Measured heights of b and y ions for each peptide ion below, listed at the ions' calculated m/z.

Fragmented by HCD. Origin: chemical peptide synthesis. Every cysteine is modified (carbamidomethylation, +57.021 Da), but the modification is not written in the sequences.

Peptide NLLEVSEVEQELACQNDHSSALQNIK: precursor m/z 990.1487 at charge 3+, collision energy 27
1) 147.1128 (I=2) y1
2) 228.1343 (I=56) b2
3) 260.1969 (I=2) y2
4) 341.2183 (I=54) b3
5) 374.2398 (I=7) y3
6) 470.2609 (I=45) b4
7) 502.2984 (I=9) y4
8) 569.3293 (I=17) b5
9) 613.8098 (I=2) y11(2+)
10) 615.3824 (I=4) y5
11) 656.3614 (I=4) b6
12) 686.4196 (I=2) y6
13) 757.8544 (I=15) y13(2+)
14) 773.4516 (I=4) y7
15) 785.4039 (I=5) b7
16) 793.3730 (I=20) y14(2+)
17) 849.9150 (I=16) y15(2+)
18) 860.4836 (I=7) y8
19) 884.4724 (I=6) b8
20) 914.4363 (I=18) y16(2+)
21) 978.4656 (I=20) y17(2+)
22) 997.5425 (I=7) y9
23) 1013.5150 (I=4) b9
24) 1042.9869 (I=45) y18(2+)
25) 1092.5211 (I=37) y19(2+)
26) 1112.5695 (I=4) y10
27) 1157.0425 (I=28) y20(2+)
28) 1177.5319 (I=1) b21(2+)
29) 1200.5585 (I=100) y21(2+)
30) 1226.6124 (I=5) y11
31) 1250.0927 (I=57) y22(2+)
32) 1270.6161 (I=4) b11
33) 1298.1031 (I=2) b23(2+)
34) 1314.6139 (I=55) y23(2+)
35) 1354.6710 (I=5) y12
36) 1371.1560 (I=37) y24(2+)
37) 1383.7002 (I=2) b12
38) 1514.7017 (I=9) y13
39) 1585.7388 (I=7) y14
40) 1698.8228 (I=4) y15

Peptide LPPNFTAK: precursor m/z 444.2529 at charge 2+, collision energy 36
1) 147.1128 (I=17) y1
2) 211.1441 (I=10) b2
3) 218.1499 (I=10) y2
4) 319.1976 (I=18) y3
5) 339.1845 (I=17) y6(2+)
6) 387.7109 (I=35) y7(2+)
7) 466.2660 (I=17) y4
8) 580.3090 (I=16) y5
9) 677.3617 (I=100) y6
10) 774.4145 (I=16) y7

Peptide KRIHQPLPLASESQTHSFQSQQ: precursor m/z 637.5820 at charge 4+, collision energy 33
1) 147.0764 (I=69) y1
2) 268.1768 (I=2) b4(2+)
3) 275.1350 (I=3) y2
4) 332.2061 (I=22) b5(2+)
5) 362.1670 (I=3) y3
6) 380.7325 (I=25) b6(2+)
7) 437.2745 (I=100) b7(2+)
8) 485.8009 (I=12) b8(2+)
9) 535.3463 (I=7) b4
10) 542.3429 (I=17) b9(2+)
11) 577.8615 (I=19) b10(2+)
12) 608.6674 (I=2) b16(3+)
13) 621.3775 (I=6) b11(2+)
14) 637.6780 (I=6) b17(3+)
15) 663.4049 (I=16) b5
16) 685.8988 (I=6) b12(2+)
17) 686.7008 (I=4) b18(3+)
18) 729.3870 (I=7) b19(3+)
19) 758.3977 (I=3) b20(3+)
20) 793.4441 (I=2) b14(2+)
21) 843.9680 (I=2) b15(2+)
22) 873.5417 (I=16) b7
23) 912.4974 (I=2) b16(2+)
24) 1029.5476 (I=2) b18(2+)
25) 1093.5769 (I=1) b19(2+)

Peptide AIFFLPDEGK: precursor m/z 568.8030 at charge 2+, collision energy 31
1) 185.1284 (I=33) b2
2) 204.1343 (I=4) y2
3) 329.6740 (I=2) y6(2+)
4) 332.1969 (I=20) b3
5) 333.1768 (I=9) y3
6) 448.2038 (I=4) y4
7) 476.7424 (I=3) y8(2+)
8) 479.2653 (I=7) b4
9) 545.2566 (I=100) y5
10) 658.3406 (I=48) y6
11) 805.4091 (I=35) y7
12) 952.4775 (I=48) y8

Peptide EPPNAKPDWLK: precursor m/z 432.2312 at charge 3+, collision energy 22
1) 147.1128 (I=2) y1
2) 329.6816 (I=3) y5(2+)
3) 393.7291 (I=6) y6(2+)
4) 429.2476 (I=4) y7(2+)
5) 446.2762 (I=2) y3
6) 486.2691 (I=17) y8(2+)
7) 534.7955 (I=100) y9(2+)
8) 658.3559 (I=10) y5
9) 857.4880 (I=1) y7

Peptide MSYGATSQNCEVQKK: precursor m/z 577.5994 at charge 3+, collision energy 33
1) 147.1128 (I=16) y1
2) 219.0798 (I=39) b2
3) 275.2078 (I=25) y2
4) 382.1431 (I=2) b3
5) 396.2076 (I=2) y6(2+)
6) 403.2664 (I=19) y3
7) 439.1646 (I=2) b4
8) 453.2291 (I=4) y7(2+)
9) 502.3347 (I=16) y4
10) 517.2584 (I=6) y8(2+)
11) 560.7744 (I=30) y9(2+)
12) 611.2982 (I=48) y10(2+)
13) 631.3774 (I=11) y5
14) 646.8168 (I=30) y11(2+)
15) 675.3275 (I=100) y12(2+)
16) 756.8592 (I=52) y13(2+)
17) 791.4080 (I=23) y6
18) 800.3752 (I=50) y14(2+)
19) 905.4509 (I=33) y7
20) 1033.5095 (I=15) y8
21) 1120.5415 (I=33) y9
22) 1221.5892 (I=16) y10
23) 1292.6263 (I=3) y11
24) 1349.6478 (I=8) y12